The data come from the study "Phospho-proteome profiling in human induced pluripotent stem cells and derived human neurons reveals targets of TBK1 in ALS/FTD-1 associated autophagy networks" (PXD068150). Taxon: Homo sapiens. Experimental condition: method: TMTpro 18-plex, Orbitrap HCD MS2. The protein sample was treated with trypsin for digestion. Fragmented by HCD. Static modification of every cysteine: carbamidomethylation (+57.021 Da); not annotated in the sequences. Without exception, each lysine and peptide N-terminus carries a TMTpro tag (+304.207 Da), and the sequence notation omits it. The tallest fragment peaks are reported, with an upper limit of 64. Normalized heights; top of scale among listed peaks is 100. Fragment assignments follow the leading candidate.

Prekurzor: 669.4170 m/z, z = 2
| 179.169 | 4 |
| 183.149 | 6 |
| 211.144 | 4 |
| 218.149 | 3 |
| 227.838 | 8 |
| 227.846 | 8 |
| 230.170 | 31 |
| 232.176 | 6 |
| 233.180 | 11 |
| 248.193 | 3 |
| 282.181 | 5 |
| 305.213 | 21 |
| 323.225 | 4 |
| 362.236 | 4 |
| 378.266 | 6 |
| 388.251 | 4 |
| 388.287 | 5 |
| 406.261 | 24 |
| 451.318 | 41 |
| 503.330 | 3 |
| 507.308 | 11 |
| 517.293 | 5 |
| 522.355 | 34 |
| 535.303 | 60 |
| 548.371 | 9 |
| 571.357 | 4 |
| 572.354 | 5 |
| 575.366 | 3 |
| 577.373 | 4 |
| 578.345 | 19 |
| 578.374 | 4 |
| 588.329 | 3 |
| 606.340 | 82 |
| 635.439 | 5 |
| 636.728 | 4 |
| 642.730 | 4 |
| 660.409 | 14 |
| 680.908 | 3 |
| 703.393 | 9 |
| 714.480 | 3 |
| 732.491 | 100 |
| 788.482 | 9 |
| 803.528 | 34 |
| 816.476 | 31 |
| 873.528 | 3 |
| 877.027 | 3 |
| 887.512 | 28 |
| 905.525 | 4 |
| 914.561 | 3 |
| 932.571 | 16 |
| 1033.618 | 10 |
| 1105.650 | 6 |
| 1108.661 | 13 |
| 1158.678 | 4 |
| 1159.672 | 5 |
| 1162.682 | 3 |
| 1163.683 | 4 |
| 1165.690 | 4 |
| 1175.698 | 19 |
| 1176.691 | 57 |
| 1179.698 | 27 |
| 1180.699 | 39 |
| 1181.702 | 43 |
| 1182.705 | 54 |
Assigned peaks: 183.149 (PL-CO internal), 211.144 (PL internal), 282.181 (APL internal), 305.213 (whole tag), 378.266 (a1), 406.261 (b1), 451.318 (y1), 507.308 (a2), 517.293 (b2-H2O), 522.355 (y2), 535.303 (b2), 578.345 (a3), 588.329 (b3-H2O), 606.340 (b3), 635.439 (y3), 660.409 (p-H2O 2+), 703.393 (b4), 714.480 (y4-H2O), 732.491 (y4), 788.482 (a5), 803.528 (y5), 816.476 (b5), 887.512 (b6), 914.561 (y6-H2O), 932.571 (y6)
Proposed sequence: TEAPLAK 99%
Modifications: only the fixed ones
Formula: C48[13C]14H106N10[15N]4O17
Monoisotopic mass: 1336.8211 Da
Precursor mass error: -1.3 ppm
Bond coverage: 6 of 6
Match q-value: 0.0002
Source protein: Microtubule-associated protein 4 (MAP4, P27816)
Species: Homo sapiens
Order not fixed by the main ion series: none